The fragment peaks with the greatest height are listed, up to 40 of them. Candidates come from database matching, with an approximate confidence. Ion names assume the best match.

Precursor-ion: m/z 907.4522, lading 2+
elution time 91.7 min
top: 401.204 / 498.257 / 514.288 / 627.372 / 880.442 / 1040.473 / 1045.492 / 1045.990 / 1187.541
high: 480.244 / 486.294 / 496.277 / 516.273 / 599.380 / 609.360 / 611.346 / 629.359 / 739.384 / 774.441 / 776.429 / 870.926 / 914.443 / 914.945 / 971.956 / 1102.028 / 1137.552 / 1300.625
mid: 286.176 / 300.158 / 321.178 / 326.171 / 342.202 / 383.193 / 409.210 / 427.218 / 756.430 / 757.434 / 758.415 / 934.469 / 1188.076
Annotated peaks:
- y3, 321.178
- y8, 880.442
- y9, 1040.473
- y10, 1187.541
- y11, 1300.625
- b3, 286.176
- b4, 401.204
- b5, 514.288
- b6, 627.372
- b7, 774.441
- b8, 934.469
- b4-H2O, 383.193
- b5-H2O, 496.277
- b6-H2O, 609.360
- b7-H2O, 756.430
- a5, 486.294
- a6, 599.380
- internal DLL, 342.202
Match: TLADLLFC(cam)PDFTVSSK
Conf.: probable
Formula: C82H128N18O26S; Monoisotopic mass: 1812.8968 Da; Error: -3.8 ppm; Matched intensity: 52%; Precursor neutral mass: 1812.890 Da

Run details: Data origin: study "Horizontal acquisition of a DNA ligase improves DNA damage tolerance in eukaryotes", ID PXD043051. The biological source of the sample is Adineta vaga. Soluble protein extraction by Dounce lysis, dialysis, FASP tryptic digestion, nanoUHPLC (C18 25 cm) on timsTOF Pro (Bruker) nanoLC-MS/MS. Experimental condition: material: whole animal soluble protein extract. Cleaved with trypsin. The experiment used timsTOF Pro as its mass spectrometer.